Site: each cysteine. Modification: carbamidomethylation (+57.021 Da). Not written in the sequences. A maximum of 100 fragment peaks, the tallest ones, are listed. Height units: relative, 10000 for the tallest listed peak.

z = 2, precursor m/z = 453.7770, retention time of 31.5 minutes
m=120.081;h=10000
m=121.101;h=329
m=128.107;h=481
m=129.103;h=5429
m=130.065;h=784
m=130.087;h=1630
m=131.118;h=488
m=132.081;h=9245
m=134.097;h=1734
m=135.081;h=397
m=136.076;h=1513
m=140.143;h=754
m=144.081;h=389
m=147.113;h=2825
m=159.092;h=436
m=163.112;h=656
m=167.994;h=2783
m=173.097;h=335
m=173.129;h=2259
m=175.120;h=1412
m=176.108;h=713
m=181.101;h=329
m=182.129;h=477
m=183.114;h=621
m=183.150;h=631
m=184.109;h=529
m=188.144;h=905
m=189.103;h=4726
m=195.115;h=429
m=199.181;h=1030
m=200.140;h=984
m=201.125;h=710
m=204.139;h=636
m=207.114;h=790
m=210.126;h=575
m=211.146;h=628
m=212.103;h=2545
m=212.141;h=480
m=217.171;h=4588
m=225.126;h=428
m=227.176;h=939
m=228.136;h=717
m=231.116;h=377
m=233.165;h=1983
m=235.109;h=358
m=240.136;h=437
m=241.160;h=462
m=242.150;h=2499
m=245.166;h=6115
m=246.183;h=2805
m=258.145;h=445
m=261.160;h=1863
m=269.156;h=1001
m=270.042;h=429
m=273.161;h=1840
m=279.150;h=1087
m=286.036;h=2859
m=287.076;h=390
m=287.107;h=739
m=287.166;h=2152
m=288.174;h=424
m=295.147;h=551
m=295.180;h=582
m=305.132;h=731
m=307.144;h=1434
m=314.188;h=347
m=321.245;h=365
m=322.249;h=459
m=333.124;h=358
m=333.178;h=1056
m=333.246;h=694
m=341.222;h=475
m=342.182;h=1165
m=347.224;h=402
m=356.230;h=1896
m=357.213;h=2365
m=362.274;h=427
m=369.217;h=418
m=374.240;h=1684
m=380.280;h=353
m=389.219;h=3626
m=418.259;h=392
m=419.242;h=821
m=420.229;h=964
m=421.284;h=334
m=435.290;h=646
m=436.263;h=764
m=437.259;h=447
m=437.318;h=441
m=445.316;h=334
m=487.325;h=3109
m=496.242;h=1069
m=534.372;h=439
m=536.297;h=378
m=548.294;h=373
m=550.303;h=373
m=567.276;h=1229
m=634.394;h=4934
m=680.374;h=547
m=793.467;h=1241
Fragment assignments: 147.11 (y1 +K); 374.24 (y3 +NL); 487.33 (y4 +I); 420.23 (b3 +KYQ); 129.10 (y1-H2O); 130.09 (y1-NH3); 356.23 (y3-H2O); 357.21 (y3-NH3); 136.08 (imm. Y)
Assignment: KYQINLK (very low)

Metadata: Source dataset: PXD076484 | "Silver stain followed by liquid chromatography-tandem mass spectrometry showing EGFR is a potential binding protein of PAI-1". Taxon: Homo sapiens. Sample details: strain: Panc-1; material: pancreatic ductal adenocarcinoma cells; treatment: pull-down with bait Flag-PAI-1; extract: anti-Flag immunoprecipitate. Enzyme used for proteolysis: trypsin. Instrument = Q Exactive Plus; fragmentation = HCD.